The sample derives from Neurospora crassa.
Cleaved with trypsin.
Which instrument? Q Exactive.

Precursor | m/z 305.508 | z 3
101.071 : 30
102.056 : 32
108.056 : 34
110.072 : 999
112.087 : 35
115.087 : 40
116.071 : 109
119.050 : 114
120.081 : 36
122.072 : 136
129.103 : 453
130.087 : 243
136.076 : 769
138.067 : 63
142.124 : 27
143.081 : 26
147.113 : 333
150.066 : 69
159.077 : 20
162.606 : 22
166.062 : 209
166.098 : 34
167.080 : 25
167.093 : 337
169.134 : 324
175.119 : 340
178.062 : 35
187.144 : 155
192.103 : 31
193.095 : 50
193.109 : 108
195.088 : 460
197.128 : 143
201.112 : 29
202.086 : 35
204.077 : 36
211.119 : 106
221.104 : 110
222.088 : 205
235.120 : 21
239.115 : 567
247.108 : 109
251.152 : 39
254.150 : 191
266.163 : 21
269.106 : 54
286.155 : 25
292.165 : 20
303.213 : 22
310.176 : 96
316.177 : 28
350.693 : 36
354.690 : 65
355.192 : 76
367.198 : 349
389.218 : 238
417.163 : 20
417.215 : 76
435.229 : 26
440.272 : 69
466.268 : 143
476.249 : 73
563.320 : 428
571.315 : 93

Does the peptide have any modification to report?
Nope.

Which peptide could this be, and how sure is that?
LTHPVGYK, 99%

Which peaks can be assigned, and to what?
110.072 immonium H
129.103 y1-H2O
130.087 y1-NH3
136.076 immonium Y
147.113 y1
187.144 a2
197.128 b2-H2O
254.150 int(PVG)
292.165 y2-H2O
310.176 y2
350.693 y6^2
367.198 y3
417.215 int(PVGY)
466.268 y4
563.320 y5

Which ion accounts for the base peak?
m/z 110.072, ion immonium H, the immonium ion of histidine.

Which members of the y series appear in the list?
y1, y2, y3, y4, y5 and y6.

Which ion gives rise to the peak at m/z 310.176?
The signal at m/z 310.176 corresponds to y2, namely the last 2 residues (YK), charge 1+.

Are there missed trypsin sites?
Missed sites: 0.